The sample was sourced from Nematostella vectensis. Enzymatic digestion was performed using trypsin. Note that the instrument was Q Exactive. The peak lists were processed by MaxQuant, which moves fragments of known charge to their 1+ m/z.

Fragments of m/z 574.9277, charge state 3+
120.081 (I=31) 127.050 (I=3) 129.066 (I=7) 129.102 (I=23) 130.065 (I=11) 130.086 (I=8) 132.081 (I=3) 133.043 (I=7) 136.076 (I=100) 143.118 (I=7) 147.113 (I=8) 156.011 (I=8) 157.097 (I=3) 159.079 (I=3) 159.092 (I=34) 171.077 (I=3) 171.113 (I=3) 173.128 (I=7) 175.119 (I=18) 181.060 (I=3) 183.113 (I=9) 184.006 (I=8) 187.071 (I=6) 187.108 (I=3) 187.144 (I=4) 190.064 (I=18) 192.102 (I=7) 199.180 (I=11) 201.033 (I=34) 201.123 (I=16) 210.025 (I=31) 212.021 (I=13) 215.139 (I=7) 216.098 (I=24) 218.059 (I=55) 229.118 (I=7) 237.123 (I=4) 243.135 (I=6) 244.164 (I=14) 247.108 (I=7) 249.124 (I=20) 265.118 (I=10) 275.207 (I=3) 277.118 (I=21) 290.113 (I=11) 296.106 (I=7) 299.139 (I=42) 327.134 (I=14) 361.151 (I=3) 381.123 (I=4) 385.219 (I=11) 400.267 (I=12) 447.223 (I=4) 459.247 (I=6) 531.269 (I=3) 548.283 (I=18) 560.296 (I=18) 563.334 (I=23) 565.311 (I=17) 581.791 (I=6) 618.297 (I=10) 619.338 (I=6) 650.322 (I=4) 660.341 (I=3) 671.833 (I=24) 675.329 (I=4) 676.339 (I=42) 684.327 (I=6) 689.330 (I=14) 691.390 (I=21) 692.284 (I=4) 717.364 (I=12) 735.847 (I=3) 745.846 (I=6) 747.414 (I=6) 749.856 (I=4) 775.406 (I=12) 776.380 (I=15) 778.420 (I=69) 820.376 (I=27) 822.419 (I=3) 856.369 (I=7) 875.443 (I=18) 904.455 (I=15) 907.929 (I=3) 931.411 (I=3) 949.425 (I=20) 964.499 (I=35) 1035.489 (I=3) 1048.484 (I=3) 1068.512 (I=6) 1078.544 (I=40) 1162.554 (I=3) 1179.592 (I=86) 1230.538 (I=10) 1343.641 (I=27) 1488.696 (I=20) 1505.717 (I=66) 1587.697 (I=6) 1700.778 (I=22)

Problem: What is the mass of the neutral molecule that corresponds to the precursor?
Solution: Take the m/z, subtract 1.00728, multiply what remains by 3, and you get 1721.761 Da.

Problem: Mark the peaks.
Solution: 147.11 -> y1, 244.16 -> y2, 400.27 -> y3, 563.33 -> y4, 691.39 -> y5, 778.42 -> y6, 964.50 -> y7, 1078.54 -> y8, 1179.59 -> y9, 671.83 -> y10++, 1505.72 -> y11, 218.06 -> b2, 381.12 -> b3, 129.10 -> y1-H2O, 130.09 -> y1-NH3, 1162.55 -> y9-NH3, 581.79 -> y9-NH3++, 1488.70 -> y11-NH3, 190.06 -> a2, 216.10 -> int. TN, 237.12 -> int. YT-CO, 247.11 -> int. YT-H2O, 265.12 -> int. YT, 299.14 -> int. YY-CO, 327.13 -> int. YY, 133.04 -> Imm-C(cam), 136.08 -> Imm-Y, 159.09 -> Imm-W

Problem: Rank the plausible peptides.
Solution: GC(cam)YYTNWSQYRPK
Conf.: 99%
Also possible: none

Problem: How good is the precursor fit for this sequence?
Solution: Calculated m/z 574.9280 implies an error of -0.4 ppm.

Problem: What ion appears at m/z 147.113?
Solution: Ion: y1. m/z: 147.113. Corresponds to the last residue (K), charge 1+.

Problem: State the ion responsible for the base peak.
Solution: For m/z 136.076, the assignment is Imm-Y: the immonium ion of tyrosine.